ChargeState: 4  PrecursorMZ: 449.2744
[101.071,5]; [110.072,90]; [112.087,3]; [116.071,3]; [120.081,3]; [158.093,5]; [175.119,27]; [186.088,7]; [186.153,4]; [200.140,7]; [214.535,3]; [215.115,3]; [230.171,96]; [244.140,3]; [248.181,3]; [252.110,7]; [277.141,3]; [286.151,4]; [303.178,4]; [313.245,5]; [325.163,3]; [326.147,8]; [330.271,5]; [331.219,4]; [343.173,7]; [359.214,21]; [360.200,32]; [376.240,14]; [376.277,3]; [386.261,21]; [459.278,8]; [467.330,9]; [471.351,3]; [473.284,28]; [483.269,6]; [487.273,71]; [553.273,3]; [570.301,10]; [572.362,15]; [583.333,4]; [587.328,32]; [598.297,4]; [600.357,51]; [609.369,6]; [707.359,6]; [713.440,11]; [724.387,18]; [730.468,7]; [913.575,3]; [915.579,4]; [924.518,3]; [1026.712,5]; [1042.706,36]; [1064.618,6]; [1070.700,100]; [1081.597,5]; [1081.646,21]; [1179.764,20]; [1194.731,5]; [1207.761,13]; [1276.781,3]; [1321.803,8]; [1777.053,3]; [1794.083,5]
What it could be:
- (+229.16)-EQLIK(+229.16)HNIGQR | fair, 70%
- (+229.16)-EQLLK(+229.16)HNIGQR | speculative, 30%
These differ only by I and L, which have the same mass.
Measured neutral mass: 1793.068 Da
Annotation (best match):
- 1070.70: b5
- 230.17: intact tag
- 110.07: Imm-H
- 487.27: b2
- 600.36: b3
- 1042.71: a5
- 360.20: y3
- 587.33: y5
- 473.28: y4
- 175.12: y1
- 1081.65: y7
- 359.21: b1
- 1179.76: a6
- 724.39: y6
- 572.36: a3
- 1207.76: b6
- 713.44: b4
- 570.30: y5-NH3
- 1321.80: b7
- 459.28: a2
- 252.11: HN internal
- 343.17: y3-NH3
- 186.09: GQ internal
- 707.36: y6-NH3
- 609.37: K(+229.16)HN internal
- 1064.62: y7-NH3
- 158.09: y1-NH3
- 1794.08: precursor
- 101.07: Imm-Q
- 1194.73: y8
- 286.15: y2-NH3
- 331.22: a1
- 303.18: y2
- 583.33: b3-NH3
- 471.35: IK(+229.16) internal
- 112.09: Imm-R-NH3

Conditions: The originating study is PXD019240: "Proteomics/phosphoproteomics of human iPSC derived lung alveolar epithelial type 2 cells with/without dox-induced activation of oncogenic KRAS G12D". The sample under study is from Homo sapiens. The digesting enzyme was trypsin. MS instrument: Q Exactive HF-X. Charge deconvolution was applied to those fragments whose charge was readable.